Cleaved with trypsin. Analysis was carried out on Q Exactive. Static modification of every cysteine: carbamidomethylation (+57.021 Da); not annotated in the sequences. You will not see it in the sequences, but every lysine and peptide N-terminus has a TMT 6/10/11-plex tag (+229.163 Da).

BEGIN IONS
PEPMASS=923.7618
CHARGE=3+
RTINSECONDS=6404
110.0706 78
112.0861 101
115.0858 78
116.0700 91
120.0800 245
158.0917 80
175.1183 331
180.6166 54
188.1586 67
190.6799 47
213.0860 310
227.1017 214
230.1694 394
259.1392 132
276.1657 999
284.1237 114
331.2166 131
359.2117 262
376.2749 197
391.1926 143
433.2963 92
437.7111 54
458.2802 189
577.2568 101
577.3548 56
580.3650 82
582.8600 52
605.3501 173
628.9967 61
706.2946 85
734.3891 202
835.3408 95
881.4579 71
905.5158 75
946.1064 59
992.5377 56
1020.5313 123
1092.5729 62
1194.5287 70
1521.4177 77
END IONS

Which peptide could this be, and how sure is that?
- EVFEFRPELVNDDDEEADDTR, very strong, 99%

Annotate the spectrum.
276.1657 (y2) | 230.1694 (cleaved tag) | 175.1183 (y1) | 359.2117 (b1) | 120.0800 (imm F) | 227.1017 (internal PE) | 734.3891 (b4) | 458.2802 (b2) | 605.3501 (b3) | 391.1926 (y3) | 259.1392 (y2-NH3) | 331.2166 (a1) | 1020.5313 (b6-NH3) | 577.2568 (y5) | 112.0861 (imm R-NH3) | 835.3408 (y7) | 706.2946 (y6) | 158.0917 (y1-NH3) | 881.4579 (b5) | 577.3548 (a3)

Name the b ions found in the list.
b1, b2, b3, b4 and b5.

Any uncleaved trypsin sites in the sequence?
Missed cleavages: none.

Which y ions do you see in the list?
y1, y2, y3, y5, y6 and y7.

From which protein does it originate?
Zinc finger CCCH domain-containing protein 15 (ZC3H15, Q8WU90), residues 293 to 313.